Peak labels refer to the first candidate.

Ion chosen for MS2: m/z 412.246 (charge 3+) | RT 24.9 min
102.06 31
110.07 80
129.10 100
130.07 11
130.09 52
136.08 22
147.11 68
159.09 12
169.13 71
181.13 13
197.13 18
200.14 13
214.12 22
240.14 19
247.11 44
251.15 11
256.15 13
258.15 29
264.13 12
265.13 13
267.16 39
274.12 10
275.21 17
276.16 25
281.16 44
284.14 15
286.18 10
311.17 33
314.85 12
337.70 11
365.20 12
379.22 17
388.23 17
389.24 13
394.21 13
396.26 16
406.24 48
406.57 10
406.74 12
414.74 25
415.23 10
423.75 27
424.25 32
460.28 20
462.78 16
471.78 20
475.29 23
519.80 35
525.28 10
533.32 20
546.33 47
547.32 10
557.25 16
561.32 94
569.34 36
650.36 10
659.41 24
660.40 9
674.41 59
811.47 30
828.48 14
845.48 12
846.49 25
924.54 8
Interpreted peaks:
y1 +K: 147.11
y2 +E: 276.16
y3 +L: 389.24
y4 +A: 460.28
y7 +HLT: 811.47
y7++: 406.24
y8++ +L: 462.78
y9++ +N: 519.80
y10++ +V: 569.34
b2 +PV: 197.13
b3 +N: 311.17
b4 +L: 424.25
b5 +H: 561.32
b5++: 281.16
b6++ +L: 337.70
b7++ +T: 388.23
b8 +A: 846.49
b8++: 423.75
y1-H2O: 129.10
y1-NH3: 130.09
y2-H2O: 258.15
b7-H2O++: 379.22
b8-H2O: 828.48
b8-H2O++: 414.74
b8-NH3++: 415.23
b9-NH3++: 471.78
a2: 169.13
a4: 396.26
a5: 533.32
prec-NH3+++: 406.57
int. VN: 214.12
int. LH: 251.15
int. LTA: 286.18
int. NLH: 365.20
imm E: 102.06
imm H: 110.07
Peptide call: PVNLHLTALEK
Posterior probability: 99%
Formula: C56H95N15O16
Share of listed intensity explained: 69%
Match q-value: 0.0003
Order taken from the database: none

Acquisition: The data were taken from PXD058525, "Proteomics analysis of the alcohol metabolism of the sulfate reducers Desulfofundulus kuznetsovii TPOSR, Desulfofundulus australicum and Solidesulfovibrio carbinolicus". Cleaved with trypsin. Mass spectrometer: Orbitrap Exploris 480. Fragmentation method: HCD.